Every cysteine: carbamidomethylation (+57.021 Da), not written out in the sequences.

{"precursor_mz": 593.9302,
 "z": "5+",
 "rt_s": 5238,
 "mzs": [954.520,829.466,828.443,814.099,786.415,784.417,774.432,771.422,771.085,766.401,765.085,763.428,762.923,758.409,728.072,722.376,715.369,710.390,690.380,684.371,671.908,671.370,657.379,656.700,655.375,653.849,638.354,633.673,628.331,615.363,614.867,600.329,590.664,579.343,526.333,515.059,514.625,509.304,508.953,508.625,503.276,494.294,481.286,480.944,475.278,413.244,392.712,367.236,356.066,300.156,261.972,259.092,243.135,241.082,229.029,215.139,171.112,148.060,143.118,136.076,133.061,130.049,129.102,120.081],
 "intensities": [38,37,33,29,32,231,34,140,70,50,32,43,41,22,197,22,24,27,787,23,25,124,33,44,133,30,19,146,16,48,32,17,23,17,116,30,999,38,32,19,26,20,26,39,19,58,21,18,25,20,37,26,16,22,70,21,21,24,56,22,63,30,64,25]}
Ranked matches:
  KNLGLEELGIELDPRGRIPVNTRFQT 90%
Modifications: none; Monoisotopic mass: 2964.6145 Da; Precursor mass error: +0.0 ppm; Explained intensity: 76%; Bonds covered: 9 of 25; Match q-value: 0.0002; Protein match: Dihydrolipoyl dehydrogenase, mitochondrial (DLD, P09622); Neutral mass: 2964.615 Da; Order not shown by the fragments: K1-G4, L12-D13, P14-T26
Fragment assignments:
514.63 y13 3+
590.66 y15 3+
633.67 y16 3+
671.37 y17 3+
690.38 y18 3+
728.07 y19 3+
771.09 y20 3+
814.10 y21 3+
413.24 b4
526.33 b5
655.38 b6
784.42 b7
392.71 b7 2+
954.52 b9
762.92 y13-NH3 2+
509.30 b5-NH3
638.35 b6-NH3
766.40 b7-H2O
143.12 int LG-CO
171.11 int LG
215.14 int LE-CO
241.08 int EE-H2O
243.14 int LE
259.09 int EE
300.16 int GLE
120.08 F immonium
763.43 y13-NH3 2+ M+1
771.42 y20 3+ M+1

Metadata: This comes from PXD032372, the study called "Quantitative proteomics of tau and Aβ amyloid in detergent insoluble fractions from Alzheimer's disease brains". Species: Homo sapiens. Sample details: material: frontal cortex; clinical group: Alzheimer's disease. Proteolysis: Lys-N. Precursors were fragmented using HCD; instrument: Orbitrap Eclipse.